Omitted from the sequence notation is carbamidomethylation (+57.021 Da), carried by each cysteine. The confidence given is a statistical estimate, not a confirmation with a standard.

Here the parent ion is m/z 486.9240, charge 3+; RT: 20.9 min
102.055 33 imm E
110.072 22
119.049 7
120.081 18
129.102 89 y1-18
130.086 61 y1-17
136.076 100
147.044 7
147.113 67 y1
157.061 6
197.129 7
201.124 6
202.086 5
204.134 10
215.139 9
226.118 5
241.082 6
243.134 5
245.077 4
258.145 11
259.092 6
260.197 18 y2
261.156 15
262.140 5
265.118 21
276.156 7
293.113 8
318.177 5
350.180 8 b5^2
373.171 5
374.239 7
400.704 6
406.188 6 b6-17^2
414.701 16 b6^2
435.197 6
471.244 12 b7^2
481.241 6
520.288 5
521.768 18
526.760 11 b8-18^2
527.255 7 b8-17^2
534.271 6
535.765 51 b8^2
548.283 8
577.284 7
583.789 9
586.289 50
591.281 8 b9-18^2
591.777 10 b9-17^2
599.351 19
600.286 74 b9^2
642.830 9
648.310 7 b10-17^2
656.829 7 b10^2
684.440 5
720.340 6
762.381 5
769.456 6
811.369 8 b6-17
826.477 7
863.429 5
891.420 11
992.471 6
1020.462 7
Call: QRREEELEELK
Match confidence: 99%
Alternative assignments: none found
Modifications: none; Share of listed intensity explained: 49%; Taxon: Mus musculus; Observed mass: 1457.750 Da; Residues whose order the peaks leave open: Q1-E5

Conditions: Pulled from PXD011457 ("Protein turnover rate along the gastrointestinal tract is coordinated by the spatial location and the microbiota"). Taxonomy: Mus musculus. Proteins were cut into peptides with trypsin. Note that fragmentation was by HCD.